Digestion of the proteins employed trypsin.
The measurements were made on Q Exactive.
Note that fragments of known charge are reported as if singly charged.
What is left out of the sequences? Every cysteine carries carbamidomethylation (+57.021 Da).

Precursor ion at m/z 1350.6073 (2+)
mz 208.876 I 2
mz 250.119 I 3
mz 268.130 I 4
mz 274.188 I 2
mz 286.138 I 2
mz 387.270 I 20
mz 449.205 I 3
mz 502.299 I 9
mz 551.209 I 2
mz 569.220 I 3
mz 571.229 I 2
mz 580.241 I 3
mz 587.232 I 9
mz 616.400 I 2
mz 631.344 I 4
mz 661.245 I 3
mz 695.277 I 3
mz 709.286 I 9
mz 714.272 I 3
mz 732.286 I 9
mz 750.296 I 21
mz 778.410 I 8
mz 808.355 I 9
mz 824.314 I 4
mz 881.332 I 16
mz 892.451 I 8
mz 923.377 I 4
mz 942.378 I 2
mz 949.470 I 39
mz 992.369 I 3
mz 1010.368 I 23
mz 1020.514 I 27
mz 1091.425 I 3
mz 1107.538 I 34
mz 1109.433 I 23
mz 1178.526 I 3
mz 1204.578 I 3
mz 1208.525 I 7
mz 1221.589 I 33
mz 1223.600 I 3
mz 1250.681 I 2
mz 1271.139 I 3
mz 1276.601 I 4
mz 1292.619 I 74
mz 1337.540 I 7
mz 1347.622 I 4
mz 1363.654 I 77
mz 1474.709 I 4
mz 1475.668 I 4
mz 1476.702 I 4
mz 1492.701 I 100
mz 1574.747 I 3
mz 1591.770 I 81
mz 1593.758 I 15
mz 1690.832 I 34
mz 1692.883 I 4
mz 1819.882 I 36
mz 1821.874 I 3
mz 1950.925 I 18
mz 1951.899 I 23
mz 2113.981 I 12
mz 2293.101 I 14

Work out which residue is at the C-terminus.
Arginine, R.

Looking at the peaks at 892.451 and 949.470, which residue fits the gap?
Spacing 57.019 -> glycine (G), residue mass 57.021.

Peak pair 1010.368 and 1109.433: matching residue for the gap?
Delta = 99.065; match: valine (V) (residue mass 99.068).

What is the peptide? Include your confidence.
ADDPSTYMEVVEAANSAGNFEDLVR - confident, 99%

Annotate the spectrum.
274.19: y2 +VR
387.27: y3 +L
502.30: y4 +D
631.34: y5 +E
778.41: y6 +F
892.45: y7 +N
949.47: y8 +G
1020.51: y9 +A
1107.54: y10 +S
1221.59: y11 +N
1292.62: y12 +A
1363.65: y13 +A
1492.70: y14 +E
1591.77: y15 +V
1690.83: y16 +V
1819.88: y17 +E
1950.93: y18 +M
2113.98: y19 +Y
587.23: b6
750.30: b7 +Y
881.33: b8 +M
1010.37: b9 +E
1109.43: b10 +V
1208.53: b11 +V
1337.54: b12 +E
1204.58: y11-NH3
1474.71: y14-H2O
1475.67: y14-NH3
1574.75: y15-NH3
569.22: b6-H2O
732.29: b7-H2O
992.37: b9-H2O
1091.43: b10-H2O
268.13: int PST-H2O
286.14: int PST
449.21: int PSTY
580.24: int PSTYM
709.29: int PSTYME

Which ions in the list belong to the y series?
y2, y3, y4, y5, y6, y7, y8, y9, y10, y11, y12, y13, y14, y15, y16, y17, y18 and y19.